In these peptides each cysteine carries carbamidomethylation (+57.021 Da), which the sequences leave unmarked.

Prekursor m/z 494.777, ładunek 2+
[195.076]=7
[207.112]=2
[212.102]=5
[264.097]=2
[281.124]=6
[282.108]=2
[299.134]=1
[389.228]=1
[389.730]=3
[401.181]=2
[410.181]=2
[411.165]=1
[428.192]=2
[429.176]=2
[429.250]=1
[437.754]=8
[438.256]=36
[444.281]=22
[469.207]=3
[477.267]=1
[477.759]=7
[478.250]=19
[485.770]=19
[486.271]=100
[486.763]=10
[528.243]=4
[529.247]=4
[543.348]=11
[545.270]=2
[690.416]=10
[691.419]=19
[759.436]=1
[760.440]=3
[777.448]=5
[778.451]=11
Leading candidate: NPSFVPLSK (0.99)
PTMs: none
Calculated monoisotopic mass: 987.5389 Da
Bond coverage: 5 of 8
From protein: Napsin-A (Napsa, O09043)
Residues: 59-67
Species: Mus musculus
Observed mass: 987.539 Da
Termini: one end was not made by the enzyme
Ions assigned:
y(4): 444.281
y(5) +V: 543.348
y(6) +F: 690.416
y(7) +S: 777.448
y(7) 2+: 389.228
y(8) 2+ +P: 437.754
b(2) +NP: 212.102
b(3) +S: 299.134
b(5) +FV: 545.270
y(7)-H2O: 759.436
b(2)-NH3: 195.076
b(3)-H2O: 281.124
b(3)-NH3: 282.108
b(4)-H2O: 428.192
b(4)-NH3: 429.176
b(5)-NH3: 528.243
prec-H2O 2+: 485.770

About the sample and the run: The sample under study is from Mus musculus. Recorded for this sample: genotype: humanized sickle cell disease (Townes); material: urinary exosomes. Peptides were produced with trypsin as the protease. Setup: LTQ Orbitrap, CID.